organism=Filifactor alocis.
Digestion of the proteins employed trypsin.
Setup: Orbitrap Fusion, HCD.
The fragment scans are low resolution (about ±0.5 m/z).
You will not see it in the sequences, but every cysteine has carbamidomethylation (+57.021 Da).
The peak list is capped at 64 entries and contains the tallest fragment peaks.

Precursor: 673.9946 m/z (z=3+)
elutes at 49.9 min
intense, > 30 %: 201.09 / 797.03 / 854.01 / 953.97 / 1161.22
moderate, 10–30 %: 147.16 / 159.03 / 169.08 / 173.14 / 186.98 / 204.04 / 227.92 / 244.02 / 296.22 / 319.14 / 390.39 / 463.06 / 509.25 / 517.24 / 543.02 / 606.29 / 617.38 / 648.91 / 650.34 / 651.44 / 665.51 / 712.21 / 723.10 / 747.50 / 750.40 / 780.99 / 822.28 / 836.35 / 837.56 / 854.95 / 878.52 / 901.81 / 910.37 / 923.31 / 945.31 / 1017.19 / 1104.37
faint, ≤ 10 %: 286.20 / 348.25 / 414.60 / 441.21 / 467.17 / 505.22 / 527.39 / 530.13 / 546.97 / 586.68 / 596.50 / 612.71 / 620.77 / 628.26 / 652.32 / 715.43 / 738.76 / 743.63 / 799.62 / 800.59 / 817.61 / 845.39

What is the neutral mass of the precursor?
The value is 2018.962 Da, the product of (m/z − 1.00728) and 3.

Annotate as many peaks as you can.
147.16: y1 +K | 348.25: y3 +SN | 463.06: y4 +D | 750.40: y7 +TAD | 747.50: y14^2 | 797.03: y15^2 +V | 854.01: y16^2 +N | 910.37: y17^2 +I | 953.97: y18^2 +S | 201.09: b2 +LS | 527.39: b5 +INV | 822.28: b8 +ASH | 296.22: b3-H2O | 509.25: b5-H2O | 173.14: a2 | 286.20: a3

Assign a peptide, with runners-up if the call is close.
LSINVASHM(ox)STLTADDSNK
Confidence: 99%

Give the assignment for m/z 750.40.
m/z 750.40, ion y7, the last 7 residues (TADDSNK), charge 1+.

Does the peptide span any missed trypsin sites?
It has none.

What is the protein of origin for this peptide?
Translation initiation factor IF-2 (infB, D6GRX2), residues 27 to 45.

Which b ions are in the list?
b2, b5 and b8.